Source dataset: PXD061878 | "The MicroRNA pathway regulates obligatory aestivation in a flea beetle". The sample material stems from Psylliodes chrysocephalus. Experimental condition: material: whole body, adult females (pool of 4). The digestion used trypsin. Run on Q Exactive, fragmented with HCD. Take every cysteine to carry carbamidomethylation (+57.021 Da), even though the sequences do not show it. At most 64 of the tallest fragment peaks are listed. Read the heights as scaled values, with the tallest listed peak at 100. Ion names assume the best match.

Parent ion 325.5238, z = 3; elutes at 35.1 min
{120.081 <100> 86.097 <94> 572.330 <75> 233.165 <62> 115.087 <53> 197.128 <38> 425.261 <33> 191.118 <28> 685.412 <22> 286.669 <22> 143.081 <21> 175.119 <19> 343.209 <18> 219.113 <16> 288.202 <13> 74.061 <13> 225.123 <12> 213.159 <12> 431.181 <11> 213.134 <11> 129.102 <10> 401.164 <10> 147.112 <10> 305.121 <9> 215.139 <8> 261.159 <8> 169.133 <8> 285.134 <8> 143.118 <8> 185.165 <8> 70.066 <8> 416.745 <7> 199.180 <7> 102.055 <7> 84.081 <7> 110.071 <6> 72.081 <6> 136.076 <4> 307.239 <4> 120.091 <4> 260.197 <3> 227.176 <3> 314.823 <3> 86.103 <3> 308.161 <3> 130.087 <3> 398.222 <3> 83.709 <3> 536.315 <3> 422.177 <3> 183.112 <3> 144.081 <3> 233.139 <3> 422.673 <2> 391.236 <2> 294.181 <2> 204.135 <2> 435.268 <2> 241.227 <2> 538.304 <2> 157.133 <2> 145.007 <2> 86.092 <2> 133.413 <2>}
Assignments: 86.097 is L/I immonium, 110.071 is H immonium, 115.087 is a2+, 120.081 is F immonium, 143.081 is b2+, 175.119 is y1+, 191.118 is AF-CO internal, 213.134 is y3++, 219.113 is AF internal, 233.165 is FI-CO internal, 261.159 is FI internal, 285.134 is FH internal, 286.669 is y4++, 288.202 is y2+, 343.209 is y5++, 416.745 is y6++, 425.261 is y3+, 572.330 is y4+, 685.412 is y5+
Assignment: AAFIFHIR
Chance of being right: 0.99
Precursor mass error: -0.2 ppm
Cleavages seen: 6 of 7
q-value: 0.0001
Source protein: Nucleoporin Nup133/Nup155-like N-terminal domain-containing protein (PSYICH_LOCUS14830, A0A9P0GI77)
Protein positions: 518-525
Protein's organism: Psylliodes chrysocephalus